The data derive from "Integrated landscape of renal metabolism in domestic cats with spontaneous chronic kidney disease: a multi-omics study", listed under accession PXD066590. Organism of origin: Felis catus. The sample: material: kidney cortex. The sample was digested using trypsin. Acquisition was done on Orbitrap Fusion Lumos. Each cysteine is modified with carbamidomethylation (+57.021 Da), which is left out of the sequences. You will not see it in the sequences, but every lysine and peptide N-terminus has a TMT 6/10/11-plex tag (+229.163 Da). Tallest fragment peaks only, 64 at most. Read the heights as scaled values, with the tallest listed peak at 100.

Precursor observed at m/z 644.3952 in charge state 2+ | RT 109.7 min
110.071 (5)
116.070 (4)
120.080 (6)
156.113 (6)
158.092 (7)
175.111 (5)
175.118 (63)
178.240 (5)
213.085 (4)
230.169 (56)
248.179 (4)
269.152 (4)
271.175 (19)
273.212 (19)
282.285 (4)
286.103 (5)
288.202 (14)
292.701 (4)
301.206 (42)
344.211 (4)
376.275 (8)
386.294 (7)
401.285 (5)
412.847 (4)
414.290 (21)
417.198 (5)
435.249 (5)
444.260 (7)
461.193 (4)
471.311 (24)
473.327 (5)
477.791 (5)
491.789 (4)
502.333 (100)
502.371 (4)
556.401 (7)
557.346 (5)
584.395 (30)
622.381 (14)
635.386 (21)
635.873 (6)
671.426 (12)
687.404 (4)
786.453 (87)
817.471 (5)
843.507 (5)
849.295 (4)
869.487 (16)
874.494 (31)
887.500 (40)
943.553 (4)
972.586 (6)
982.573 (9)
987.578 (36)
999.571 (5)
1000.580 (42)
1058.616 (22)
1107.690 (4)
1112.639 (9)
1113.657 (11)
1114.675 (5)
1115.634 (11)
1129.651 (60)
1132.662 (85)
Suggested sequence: ALGISDTLIR
Confidence: 0.99
Modifications: only the fixed ones; Elemental formula: C54[13C]4H103N14[15N]O17; Error: -0.2 ppm; Taxon: Felis catus; Observed mass: 1286.776 Da; Cleavage: one end was not made by the enzyme
Fragment annotation: 158.092 y(1)-NH3 | 175.118 y(1) | 230.169 whole tag | 271.175 y(2)-NH3 | 273.212 a(1) | 288.202 y(2) | 301.206 b(1) | 386.294 a(2) | 401.285 y(3) | 414.290 b(2) | 417.198 internal-ISDT | 471.311 b(3) | 502.333 y(4) | 556.401 a(4) | 584.395 b(4) | 635.386 prec-H2O^2 | 635.873 prec-NH3^2 | 671.426 b(5) | 786.453 b(6) | 817.471 y(7) | 869.487 b(7)-H2O | 874.494 y(8) | 887.500 b(7) | 972.586 a(8) | 982.573 b(8)-H2O | 987.578 y(9) | 1000.580 b(8) | 1113.657 b(9)